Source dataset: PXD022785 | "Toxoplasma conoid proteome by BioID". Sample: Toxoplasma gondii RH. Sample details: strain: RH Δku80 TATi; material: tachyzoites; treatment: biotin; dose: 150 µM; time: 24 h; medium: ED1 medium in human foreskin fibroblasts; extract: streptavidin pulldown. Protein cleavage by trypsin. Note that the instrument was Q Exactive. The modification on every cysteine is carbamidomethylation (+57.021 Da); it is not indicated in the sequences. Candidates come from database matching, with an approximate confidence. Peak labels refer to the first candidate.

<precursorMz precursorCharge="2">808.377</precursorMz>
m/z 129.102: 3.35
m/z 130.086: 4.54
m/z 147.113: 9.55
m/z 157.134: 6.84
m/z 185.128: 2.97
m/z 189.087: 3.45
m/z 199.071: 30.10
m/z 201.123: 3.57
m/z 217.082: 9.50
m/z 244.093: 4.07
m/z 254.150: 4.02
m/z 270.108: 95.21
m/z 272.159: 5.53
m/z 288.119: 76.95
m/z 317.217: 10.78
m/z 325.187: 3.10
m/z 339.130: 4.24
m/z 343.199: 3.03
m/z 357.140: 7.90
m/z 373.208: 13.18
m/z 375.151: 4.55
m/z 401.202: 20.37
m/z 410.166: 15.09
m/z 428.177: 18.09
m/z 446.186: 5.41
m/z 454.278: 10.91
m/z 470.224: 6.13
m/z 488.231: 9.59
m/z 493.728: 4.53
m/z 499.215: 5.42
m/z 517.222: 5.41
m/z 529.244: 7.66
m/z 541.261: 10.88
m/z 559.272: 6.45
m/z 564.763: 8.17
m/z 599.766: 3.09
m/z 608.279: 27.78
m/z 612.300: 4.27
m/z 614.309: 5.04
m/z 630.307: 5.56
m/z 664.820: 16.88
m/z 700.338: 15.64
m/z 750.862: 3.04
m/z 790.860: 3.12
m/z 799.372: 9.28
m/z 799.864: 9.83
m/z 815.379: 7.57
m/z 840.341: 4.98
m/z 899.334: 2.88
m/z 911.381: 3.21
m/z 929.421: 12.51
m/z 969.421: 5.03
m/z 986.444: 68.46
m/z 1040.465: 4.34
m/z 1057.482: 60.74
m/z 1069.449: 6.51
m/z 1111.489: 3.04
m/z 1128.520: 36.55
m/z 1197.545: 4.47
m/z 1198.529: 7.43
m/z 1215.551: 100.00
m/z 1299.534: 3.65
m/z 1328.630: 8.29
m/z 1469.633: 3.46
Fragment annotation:
| m/z | ion |
|---|---|
| 147.113 | y1 +K |
| 317.217 | y3 +GI |
| 454.278 | y4 +H |
| 614.309 | y5 +C |
| 815.379 | y7 +NS |
| 929.421 | y8 +N |
| 986.444 | y9 +G |
| 493.728 | y9 2+ |
| 1057.482 | y10 +A |
| 529.244 | y10 2+ |
| 1128.520 | y11 +A |
| 564.763 | y11 2+ |
| 1215.551 | y12 +S |
| 608.279 | y12 2+ |
| 1328.630 | y13 +I |
| 664.820 | y13 2+ |
| 700.338 | y14 2+ +A |
| 750.862 | y15 2+ +T |
| 217.082 | b2 +DT |
| 288.119 | b3 +A |
| 401.202 | b4 +I |
| 488.231 | b5 +S |
| 559.272 | b6 +A |
| 630.307 | b7 +A |
| 1299.534 | b13 |
| 1469.633 | b15 +GI |
| 129.102 | y1-H2O |
| 130.086 | y1-NH3 |
| 969.421 | y9-NH3 |
| 1111.489 | y11-NH3 |
| 1197.545 | y12-H2O |
| 1198.529 | y12-NH3 |
| 599.766 | y12-NH3 2+ |
| 199.071 | b2-H2O |
| 270.108 | b3-H2O |
| 470.224 | b5-H2O |
| 541.261 | b6-H2O |
| 612.300 | b7-H2O |
| 189.087 | a2 |
| 373.208 | a4 |
| 799.372 | p-H2O 2+ |
| 799.864 | p-NH3 2+ |
| 157.134 | int(AI-CO) |
| 185.128 | int(AI) |
| 201.123 | int(IS) |
| 254.150 | int(AIS-H2O) |
| 272.159 | int(AIS) |
| 343.199 | int(AISA) |
Putative peptide: DTAISAAGNNSCHGIK (99%)
Modified residues: only the fixed ones | Elemental formula: C64H106N22O25S | Calculated mass: 1614.7420 Da | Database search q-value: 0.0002 | Protein match: Uncharacterized protein (BN1205_062040, V4YRN2) | Protein's organism: Toxoplasma gondii | Order not shown by the fragments: N10-S11, G14-I15